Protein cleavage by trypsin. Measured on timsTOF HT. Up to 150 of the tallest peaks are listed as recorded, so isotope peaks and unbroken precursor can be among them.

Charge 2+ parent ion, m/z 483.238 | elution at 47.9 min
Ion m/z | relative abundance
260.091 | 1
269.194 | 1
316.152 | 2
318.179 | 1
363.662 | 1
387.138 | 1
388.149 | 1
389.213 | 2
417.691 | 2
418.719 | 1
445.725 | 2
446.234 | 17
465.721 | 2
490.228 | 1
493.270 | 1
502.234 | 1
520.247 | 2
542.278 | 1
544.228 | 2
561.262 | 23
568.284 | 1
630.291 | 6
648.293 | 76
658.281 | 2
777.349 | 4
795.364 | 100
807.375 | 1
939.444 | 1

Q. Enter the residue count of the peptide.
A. A total of 9 residues.

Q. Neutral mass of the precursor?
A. Mass (neutral) 964.461 Da, computed as (m/z − 1.00728) × 2.

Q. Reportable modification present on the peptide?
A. None to report.

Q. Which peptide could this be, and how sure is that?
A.
- GIFSDGVDR: secure, 99%

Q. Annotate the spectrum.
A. [(318.179, "b3"), (389.213, "y3"), (445.725, "y8-H2O++"), (446.234, "y4"), (502.234, "b5-H2O"), (544.228, "y5-NH3"), (561.262, "y5"), (648.293, "y6"), (777.349, "y7-H2O"), (795.364, "y7")]

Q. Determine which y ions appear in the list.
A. y3, y4, y5, y6 and y7.

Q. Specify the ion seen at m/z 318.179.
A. Ion: b3. m/z: 318.179. Corresponds to the first 3 residues (GIF), charge 1+.

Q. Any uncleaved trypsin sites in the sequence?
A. Zero.